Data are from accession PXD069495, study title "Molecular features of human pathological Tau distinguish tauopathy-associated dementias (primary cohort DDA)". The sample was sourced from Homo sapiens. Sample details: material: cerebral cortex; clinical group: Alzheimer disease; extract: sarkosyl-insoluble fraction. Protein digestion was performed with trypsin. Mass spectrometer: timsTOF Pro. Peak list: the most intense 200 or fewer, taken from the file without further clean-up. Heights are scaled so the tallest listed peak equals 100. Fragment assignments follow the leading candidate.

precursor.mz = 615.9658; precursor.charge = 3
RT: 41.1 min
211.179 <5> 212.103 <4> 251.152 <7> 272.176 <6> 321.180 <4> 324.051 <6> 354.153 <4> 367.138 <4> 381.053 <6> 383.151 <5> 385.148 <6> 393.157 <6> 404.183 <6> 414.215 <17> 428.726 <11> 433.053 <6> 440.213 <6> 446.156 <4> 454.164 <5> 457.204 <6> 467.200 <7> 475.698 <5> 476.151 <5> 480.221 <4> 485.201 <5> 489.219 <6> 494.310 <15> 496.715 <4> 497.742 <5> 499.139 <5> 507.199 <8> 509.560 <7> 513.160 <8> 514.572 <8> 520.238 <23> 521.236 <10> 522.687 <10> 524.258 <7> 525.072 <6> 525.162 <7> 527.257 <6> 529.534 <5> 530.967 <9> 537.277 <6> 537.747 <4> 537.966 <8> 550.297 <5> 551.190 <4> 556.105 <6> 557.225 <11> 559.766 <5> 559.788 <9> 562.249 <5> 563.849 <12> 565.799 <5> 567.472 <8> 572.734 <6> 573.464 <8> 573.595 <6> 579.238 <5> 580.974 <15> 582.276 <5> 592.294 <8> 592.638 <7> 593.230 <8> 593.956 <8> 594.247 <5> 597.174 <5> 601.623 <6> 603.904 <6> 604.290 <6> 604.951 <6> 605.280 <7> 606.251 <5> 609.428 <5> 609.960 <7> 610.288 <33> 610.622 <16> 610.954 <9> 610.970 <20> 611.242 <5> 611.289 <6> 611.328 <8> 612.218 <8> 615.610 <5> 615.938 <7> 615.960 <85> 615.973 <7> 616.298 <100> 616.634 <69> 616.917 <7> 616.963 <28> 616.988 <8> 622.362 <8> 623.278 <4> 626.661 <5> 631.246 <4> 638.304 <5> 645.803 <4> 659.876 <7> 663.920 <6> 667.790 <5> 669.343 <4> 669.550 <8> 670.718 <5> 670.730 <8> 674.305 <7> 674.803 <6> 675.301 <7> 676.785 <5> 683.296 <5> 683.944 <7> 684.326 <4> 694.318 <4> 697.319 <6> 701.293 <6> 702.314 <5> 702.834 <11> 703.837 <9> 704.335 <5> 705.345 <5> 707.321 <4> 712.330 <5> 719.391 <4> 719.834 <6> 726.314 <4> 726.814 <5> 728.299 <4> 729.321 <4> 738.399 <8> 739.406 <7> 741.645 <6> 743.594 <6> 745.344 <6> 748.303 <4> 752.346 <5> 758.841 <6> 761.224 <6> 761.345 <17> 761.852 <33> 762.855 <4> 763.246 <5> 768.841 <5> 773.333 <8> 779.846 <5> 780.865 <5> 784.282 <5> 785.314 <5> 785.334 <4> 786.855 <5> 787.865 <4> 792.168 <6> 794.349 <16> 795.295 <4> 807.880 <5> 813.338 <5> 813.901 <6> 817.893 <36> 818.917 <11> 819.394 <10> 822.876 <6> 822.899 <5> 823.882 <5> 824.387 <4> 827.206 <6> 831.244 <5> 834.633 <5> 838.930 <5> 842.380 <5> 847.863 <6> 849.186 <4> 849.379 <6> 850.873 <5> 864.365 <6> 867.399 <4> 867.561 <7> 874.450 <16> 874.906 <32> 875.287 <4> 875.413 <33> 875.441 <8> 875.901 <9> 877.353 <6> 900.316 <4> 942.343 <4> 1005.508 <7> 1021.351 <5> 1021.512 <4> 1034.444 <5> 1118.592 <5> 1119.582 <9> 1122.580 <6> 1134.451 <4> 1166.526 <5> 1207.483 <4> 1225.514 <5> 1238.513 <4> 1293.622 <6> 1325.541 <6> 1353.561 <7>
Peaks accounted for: {"494.310": "y4", "622.362": "y5", "874.450": "y7", "1021.512": "y8", "559.788": "y9++", "761.345": "y12++", "817.893": "y13++", "874.906": "y14++", "212.103": "b2", "440.213": "b4", "728.299": "b6", "676.785": "b11++", "719.391": "y6-H2O", "428.726": "y7-H2O++", "638.304": "y10-NH3++", "752.346": "y12-H2O++", "1207.483": "b10-NH3", "667.790": "b11-H2O++", "785.334": "b13-NH3++", "609.960": "prec-H2O+++", "610.288": "prec-NH3+++", "615.960": "prec+++", "457.204": "NLDN internal", "610.622": "prec-NH3+++ iso1", "610.954": "prec-NH3+++ iso2", "611.289": "prec-NH3+++ iso3", "616.298": "prec+++ iso1", "616.634": "prec+++ iso2", "616.963": "prec+++ iso3", "875.413": "y14++ iso1"}
Assignment: PNLDNC[+71.0371]PFHDQPHLK
Conf.: secure, 99%
Runners-up: none
Calculated monoisotopic mass: 1844.8628 Da; Mass error: +6.9 ppm; Intensity explained: 35%; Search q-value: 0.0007; Protein match: Cystatin-C (CST3, P01034); Species: Homo sapiens; Precursor neutral mass: 1844.876 Da; Termini: one end was not made by the enzyme; Order not shown by the fragments: N5-C6, H9-D10, P12-K15